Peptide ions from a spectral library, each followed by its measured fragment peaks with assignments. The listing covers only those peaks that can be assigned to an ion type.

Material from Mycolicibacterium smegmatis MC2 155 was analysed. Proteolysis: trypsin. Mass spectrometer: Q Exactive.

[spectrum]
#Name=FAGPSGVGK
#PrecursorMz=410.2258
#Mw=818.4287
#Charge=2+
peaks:
60.046,2 imm. S
70.066,16 imm. P
72.082,19 imm. V
84.082,12 imm. K-NH3
120.082,100 imm. F
127.088,4 int(GP-CO)
129.103,13 y1-H2O
130.087,4 y1-NH3
147.114,5 y1
155.083,4 int(GP)
157.099,1 int(GV)
186.125,2 y2-H2O
191.119,25 a2
204.136,8 y2
219.115,10 b2
224.105,2 int(GPS-H2O)
242.115,2 int(GPS)
272.660,3 y6 2+
299.137,2 int(GPSG)
303.205,3 y3
360.227,4 y4
398.205,3 int(PSGVG)
447.260,3 y5
544.312,3 y6
601.335,9 y7
672.373,3 y8
Certainty: 0.99

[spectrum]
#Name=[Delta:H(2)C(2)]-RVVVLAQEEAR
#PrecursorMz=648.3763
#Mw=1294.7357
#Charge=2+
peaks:
101.072,13 imm. Q
102.056,53 imm. E
112.088,19 imm. R-NH3
158.093,26 y1-NH3
175.119,100 y1
183.125,13 b1
229.131,10 y2-NH3
246.156,65 y2
265.166,16 b2-NH3
364.235,19 b3-NH3
375.197,13 y3
463.306,12 b4-NH3
593.411,13 b5
664.451,9 b6
703.335,22 y6
792.512,9 b7
816.421,27 y7
915.495,29 y8
921.548,16 b8
1014.550,15 y9
1022.600,15 a9
1050.598,24 b9
1113.637,23 y10
Certainty: 0.90

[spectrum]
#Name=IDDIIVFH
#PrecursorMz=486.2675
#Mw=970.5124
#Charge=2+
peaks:
72.082,2 imm. V
86.098,100 imm. L/I
110.073,8 imm. H
120.082,2 imm. F
156.078,32 y1
185.167,1 int(IV-CO)
199.182,3 int(II-CO)
201.125,13 a2
213.161,2 int(IV)
227.177,2 int(II)
229.120,9 b2
285.136,6 y2-H2O
303.147,18 y2
316.153,2 a3
342.204,5 int(DII)
344.147,16 b3
402.217,5 y3
429.237,1 a4
441.275,2 int(DIIV)
457.232,5 b4
515.299,2 y4
628.386,1 y5
Certainty: 0.99